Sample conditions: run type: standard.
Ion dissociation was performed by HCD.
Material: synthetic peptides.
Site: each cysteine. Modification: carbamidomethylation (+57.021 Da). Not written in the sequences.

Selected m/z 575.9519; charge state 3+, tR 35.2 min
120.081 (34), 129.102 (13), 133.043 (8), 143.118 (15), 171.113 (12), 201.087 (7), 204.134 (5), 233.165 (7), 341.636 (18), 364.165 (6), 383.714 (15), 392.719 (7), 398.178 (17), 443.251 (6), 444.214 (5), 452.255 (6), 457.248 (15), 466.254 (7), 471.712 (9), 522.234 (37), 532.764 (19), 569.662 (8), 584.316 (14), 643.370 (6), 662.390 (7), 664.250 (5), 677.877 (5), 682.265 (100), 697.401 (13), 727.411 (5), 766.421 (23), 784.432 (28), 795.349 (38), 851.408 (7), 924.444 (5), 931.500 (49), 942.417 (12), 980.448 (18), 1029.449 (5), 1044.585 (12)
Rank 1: QRAVELSFICGTCGK
Assignment confidence: very high
Formula: C72H120N22O23S2; Monoisotopic mass: 1724.8338 Da; Error: +0.0 ppm; Backbone bonds with an ion: 8 of 14
Matched peaks:
120.081 34 imm. F
129.102 13 y1-H2O
133.043 8 imm. C(cam)
143.118 15 internal AV-CO
171.113 12 internal AV
201.087 7 n/a
204.134 5 y2
233.165 7 n/a
341.636 18 y6++
364.165 6 y3
383.714 15 b7-H2O++
392.719 7 b7++
398.178 17 y7++
443.251 6 n/a
444.214 5 n/a
452.255 6 n/a
457.248 15 b8-H2O++
466.254 7 b8++
471.712 9 y8++
522.234 37 y5
532.764 19 n/a
569.662 8 n/a
584.316 14 b5
643.370 6 n/a
662.390 7 n/a
664.250 5 y6-H2O
677.877 5 n/a
682.265 100 y6
697.401 13 b6
727.411 5 n/a
766.421 23 b7-H2O
784.432 28 b7
795.349 38 y7
851.408 7 n/a
924.444 5 n/a
931.500 49 b8
942.417 12 y8
980.448 18 n/a
1029.449 5 y9
1044.585 12 b9